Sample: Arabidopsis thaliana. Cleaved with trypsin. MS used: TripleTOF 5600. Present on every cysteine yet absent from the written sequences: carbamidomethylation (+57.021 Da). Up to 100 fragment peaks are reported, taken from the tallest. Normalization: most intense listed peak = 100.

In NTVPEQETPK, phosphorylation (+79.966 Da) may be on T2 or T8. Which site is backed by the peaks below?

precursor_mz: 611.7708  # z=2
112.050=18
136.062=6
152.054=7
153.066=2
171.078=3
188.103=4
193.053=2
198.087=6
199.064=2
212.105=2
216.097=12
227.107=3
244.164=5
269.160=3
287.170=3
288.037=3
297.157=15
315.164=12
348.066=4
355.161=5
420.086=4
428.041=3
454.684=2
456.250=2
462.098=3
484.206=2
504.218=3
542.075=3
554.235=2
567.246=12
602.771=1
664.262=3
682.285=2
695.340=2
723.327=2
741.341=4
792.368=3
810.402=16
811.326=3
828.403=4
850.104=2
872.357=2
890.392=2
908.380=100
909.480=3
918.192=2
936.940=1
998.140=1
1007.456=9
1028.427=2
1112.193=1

The signal assigned to b2 at 216.097, b3 at 315.164 and y7 at 908.380 is compatible with T8 and not with T2. The modification is assigned to T8: NTVPEQET(ph)PK.

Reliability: 99%
Annotated peaks:
m/z 188.103: a2
m/z 198.087: b2-H2O
m/z 216.097: b2
m/z 244.164: y2
m/z 287.170: a3
m/z 297.157: b3-H2O
m/z 315.164: b3
m/z 355.161: int(PEQ)
m/z 454.684: y7 2+
m/z 456.250: y4-H3PO4
m/z 484.206: int(PEQE)
m/z 504.218: y8 2+
m/z 602.771: prec-H2O 2+
m/z 664.262: y5-H2O
m/z 682.285: y5
m/z 810.402: y7-H3PO4
m/z 811.326: y6
m/z 908.380: y7
m/z 909.480: y8-H3PO4
m/z 1007.456: y8